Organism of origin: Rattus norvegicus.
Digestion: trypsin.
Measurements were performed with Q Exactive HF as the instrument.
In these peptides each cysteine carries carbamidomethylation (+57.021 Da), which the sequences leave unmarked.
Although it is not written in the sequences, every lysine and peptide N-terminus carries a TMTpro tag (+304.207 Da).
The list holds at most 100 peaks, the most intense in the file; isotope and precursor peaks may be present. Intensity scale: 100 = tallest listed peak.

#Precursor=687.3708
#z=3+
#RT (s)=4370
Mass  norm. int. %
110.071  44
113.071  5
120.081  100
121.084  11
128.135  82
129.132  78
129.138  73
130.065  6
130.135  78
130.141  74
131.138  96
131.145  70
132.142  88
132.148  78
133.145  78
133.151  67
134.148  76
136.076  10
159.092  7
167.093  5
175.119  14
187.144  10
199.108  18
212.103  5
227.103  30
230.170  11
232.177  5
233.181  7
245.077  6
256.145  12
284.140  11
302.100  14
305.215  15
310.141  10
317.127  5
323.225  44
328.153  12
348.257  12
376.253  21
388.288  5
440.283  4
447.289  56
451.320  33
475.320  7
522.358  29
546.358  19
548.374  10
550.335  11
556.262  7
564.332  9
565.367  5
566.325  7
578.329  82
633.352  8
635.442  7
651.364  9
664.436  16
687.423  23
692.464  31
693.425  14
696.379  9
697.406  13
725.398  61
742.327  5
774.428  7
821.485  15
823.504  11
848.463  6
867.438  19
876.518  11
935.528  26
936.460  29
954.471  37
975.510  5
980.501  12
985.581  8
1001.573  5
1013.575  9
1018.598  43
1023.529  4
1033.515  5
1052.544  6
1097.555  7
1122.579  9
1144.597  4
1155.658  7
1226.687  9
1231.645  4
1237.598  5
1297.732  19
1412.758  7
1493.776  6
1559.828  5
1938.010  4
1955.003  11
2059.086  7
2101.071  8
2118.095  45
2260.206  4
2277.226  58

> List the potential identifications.
TSASTDSPWMGLAK
Conf.: 99%

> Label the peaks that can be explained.
reporter	128.135
reporter	129.132
reporter	129.138
reporter	130.135
reporter	130.141
reporter	131.138
reporter	131.145
reporter	132.142
reporter	132.148
reporter	133.145
reporter	133.151
reporter	134.148
imm. W	159.092
tag ion	305.215
y1	451.320
y2	522.358
b3	564.332
b4-H2O	633.352
y3	635.442
b4	651.364
y4	692.464
y5	823.504
b6	867.438
b7-H2O	936.460
b7	954.471
b8-H2O	1033.515
b9	1237.598

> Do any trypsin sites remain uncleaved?
There are none.